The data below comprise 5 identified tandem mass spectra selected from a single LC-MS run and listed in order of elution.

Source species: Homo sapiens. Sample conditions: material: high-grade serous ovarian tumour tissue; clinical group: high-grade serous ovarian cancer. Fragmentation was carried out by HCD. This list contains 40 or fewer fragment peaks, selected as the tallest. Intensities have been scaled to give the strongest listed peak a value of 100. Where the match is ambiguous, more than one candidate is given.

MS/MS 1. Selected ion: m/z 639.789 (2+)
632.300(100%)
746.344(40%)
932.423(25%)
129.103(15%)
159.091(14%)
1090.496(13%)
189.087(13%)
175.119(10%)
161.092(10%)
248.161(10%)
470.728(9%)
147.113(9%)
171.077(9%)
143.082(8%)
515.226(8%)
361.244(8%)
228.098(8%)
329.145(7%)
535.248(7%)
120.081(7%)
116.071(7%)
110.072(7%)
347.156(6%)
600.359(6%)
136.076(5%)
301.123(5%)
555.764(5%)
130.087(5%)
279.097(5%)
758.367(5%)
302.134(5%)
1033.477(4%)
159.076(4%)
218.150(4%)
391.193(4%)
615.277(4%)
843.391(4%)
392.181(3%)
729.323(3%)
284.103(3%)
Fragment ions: 159.076: internal-TG; 159.091: immonium W; 161.092: a2; 171.077: b2-H2O; 175.119: y1; 189.087: b2; 228.098: b3-H2O; 329.145: b4-H2O; 347.156: b4; 391.193: y3; 515.226: b5-H2O; 535.248: y5; 615.277: y6-NH3; 632.300: y6; 729.323: y7-NH3; 746.344: y7; 932.423: y8; 1033.477: y9; 1090.496: y10
Best hit: STGTWNPGSSER (99%)
Monoisotopic mass: 1277.5636 Da

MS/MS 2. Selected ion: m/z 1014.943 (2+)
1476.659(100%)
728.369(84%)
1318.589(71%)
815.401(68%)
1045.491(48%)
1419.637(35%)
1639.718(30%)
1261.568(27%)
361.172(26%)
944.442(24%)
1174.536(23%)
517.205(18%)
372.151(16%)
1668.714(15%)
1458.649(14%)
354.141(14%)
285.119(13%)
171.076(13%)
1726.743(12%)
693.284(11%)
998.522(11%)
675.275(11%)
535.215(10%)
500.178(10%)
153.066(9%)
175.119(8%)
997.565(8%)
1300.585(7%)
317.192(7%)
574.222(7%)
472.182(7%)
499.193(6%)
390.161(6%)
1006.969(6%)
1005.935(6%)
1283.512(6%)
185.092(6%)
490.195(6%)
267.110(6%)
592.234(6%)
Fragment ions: 185.092: internal-SP; 285.119: b4-H2O; 361.172: y4; 372.151: b5-H2O; 390.161: b5; 535.215: b6-H2O; 592.234: b7-H2O; 693.284: b8-H2O; 728.369: y7; 815.401: y8; 944.442: y9; 1005.935: p-H2O++; 1045.491: y10; 1174.536: y11; 1261.568: y12; 1283.512: b14-H2O; 1300.585: y13-H2O; 1318.589: y13; 1419.637: y14; 1458.649: y15-H2O; 1476.659: y15; 1639.718: y16; 1668.714: b17; 1726.743: y17
Best hit: GGSTSYGTGSETESPRNPSSA (99%)
Monoisotopic mass: 2027.8668 Da

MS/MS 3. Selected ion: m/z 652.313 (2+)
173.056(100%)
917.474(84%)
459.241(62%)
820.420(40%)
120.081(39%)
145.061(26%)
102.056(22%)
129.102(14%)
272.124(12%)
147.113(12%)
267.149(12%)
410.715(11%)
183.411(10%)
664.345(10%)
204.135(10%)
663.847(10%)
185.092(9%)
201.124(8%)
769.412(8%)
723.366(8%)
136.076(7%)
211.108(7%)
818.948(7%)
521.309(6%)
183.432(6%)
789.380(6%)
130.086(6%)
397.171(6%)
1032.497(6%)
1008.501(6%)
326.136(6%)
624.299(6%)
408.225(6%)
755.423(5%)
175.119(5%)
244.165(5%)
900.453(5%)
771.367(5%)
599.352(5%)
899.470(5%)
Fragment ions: 102.056: immonium E; 120.081: immonium F; 129.102: y1-H2O; 130.086: y1-NH3; 145.061: a1; 147.113: y1; 173.056: b1; 185.092: internal-PS; 272.124: b2; 397.171: internal-DPPS; 408.225: y3; 410.715: y7++; 459.241: y8++; 521.309: y4; 624.299: internal-PPSDLN; 723.366: y6; 820.420: y7; 899.470: y8-H2O; 900.453: y8-NH3; 917.474: y8; 1032.497: y9
Best hit: [+43.0058]-EVDPPSDLNFK (99%)
Monoisotopic mass: 1302.6092 Da

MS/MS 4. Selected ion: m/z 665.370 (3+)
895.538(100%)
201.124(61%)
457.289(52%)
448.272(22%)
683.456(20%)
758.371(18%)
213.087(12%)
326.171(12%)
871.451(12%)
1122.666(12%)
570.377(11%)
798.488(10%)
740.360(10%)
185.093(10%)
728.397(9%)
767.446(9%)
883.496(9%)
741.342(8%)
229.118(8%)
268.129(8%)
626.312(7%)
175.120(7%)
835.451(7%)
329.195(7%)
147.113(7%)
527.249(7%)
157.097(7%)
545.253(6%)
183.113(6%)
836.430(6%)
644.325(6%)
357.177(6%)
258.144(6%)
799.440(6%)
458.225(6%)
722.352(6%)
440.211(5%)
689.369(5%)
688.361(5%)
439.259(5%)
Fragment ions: 147.113: y1; 157.097: internal-PS-CO; 185.093: internal-PS; 201.124: a2; 213.087: internal-PD; 229.118: b2; 326.171: b3; 357.177: internal-PSTA; 439.259: internal-IPDL; 448.272: y8++; 457.289: y4; 458.225: internal-PSTAT; 570.377: y5; 683.456: y6; 798.488: y7; 883.496: y17++; 895.538: y8; 1122.666: y10
Best hit: DLPSTATSVNIPDLLPGRK (99%)
Monoisotopic mass: 1993.0844 Da

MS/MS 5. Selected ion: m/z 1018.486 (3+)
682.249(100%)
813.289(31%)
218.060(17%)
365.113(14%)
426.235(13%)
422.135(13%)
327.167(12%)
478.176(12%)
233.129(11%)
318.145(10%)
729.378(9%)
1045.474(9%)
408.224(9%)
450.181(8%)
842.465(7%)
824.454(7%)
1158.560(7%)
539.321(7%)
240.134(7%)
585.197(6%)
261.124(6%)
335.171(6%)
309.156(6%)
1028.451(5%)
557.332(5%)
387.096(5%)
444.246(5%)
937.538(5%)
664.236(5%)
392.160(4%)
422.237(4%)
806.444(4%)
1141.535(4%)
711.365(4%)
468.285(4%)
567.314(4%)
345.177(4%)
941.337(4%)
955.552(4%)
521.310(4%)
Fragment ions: 218.060: internal-GC[+57.0215]; 233.129: internal-PY-CO; 240.134: b3-H2O; 261.124: internal-PY; 318.145: internal-PYG; 327.167: b4-H2O; 345.177: b4; 365.113: y3; 422.135: y4; 426.235: b5-H2O; 444.246: b5; 478.176: internal-PYGC[+57.0215]; 539.321: b6-H2O; 557.332: b6; 585.197: y5; 664.236: y6-H2O; 682.249: y6; 711.365: b8-H2O; 729.378: b8; 813.289: y7; 824.454: b9-H2O; 842.465: b9; 937.538: b10-H2O; 941.337: y8; 955.552: b10
Best hit: ASVSVLGDILGSAMQNTQNLLQMPYGC[+57.0215]GE (90%)
Monoisotopic mass: 3052.4304 Da